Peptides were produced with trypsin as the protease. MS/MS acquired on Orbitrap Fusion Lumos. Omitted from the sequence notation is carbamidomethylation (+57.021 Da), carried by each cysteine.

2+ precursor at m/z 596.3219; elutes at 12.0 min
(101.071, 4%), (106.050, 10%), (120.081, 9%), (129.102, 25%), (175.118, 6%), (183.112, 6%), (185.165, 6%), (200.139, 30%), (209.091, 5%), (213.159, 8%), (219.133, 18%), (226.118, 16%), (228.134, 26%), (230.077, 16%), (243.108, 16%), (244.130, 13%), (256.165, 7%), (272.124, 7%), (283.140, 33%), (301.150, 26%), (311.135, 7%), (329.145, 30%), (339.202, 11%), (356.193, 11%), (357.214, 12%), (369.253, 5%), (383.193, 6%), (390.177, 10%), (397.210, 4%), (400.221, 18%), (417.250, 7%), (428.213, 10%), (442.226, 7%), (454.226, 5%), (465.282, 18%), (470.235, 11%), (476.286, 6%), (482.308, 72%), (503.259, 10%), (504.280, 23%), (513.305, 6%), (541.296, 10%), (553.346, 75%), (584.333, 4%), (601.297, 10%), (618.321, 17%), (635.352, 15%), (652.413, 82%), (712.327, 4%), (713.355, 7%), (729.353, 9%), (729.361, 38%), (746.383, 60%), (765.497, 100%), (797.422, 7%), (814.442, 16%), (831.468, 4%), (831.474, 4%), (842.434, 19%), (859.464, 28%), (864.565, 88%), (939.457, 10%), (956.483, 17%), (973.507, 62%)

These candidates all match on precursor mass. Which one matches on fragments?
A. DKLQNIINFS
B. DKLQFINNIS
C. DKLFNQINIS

Result: C, DKLFNQINIS.

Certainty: confident
Peaks accounted for: 101.071 is Imm-Q, 106.050 is y1, 120.081 is Imm-F, 219.133 is y2, 226.118 is b2-H2O, 244.130 is b2, 301.150 is b5-NH3 2+, 339.202 is b3-H2O, 356.193 is internal-NQI, 357.214 is b3, 390.177 is internal-FNQ, 470.235 is internal-NQIN, 476.286 is a4, 503.259 is internal-LFNQ, 504.280 is b4, 601.297 is b5-NH3, 618.321 is b5, 729.353 is b6-NH3, 746.383 is b6, 831.468 is a7, 842.434 is b7-NH3, 859.464 is b7, 956.483 is b8-NH3, 973.507 is b8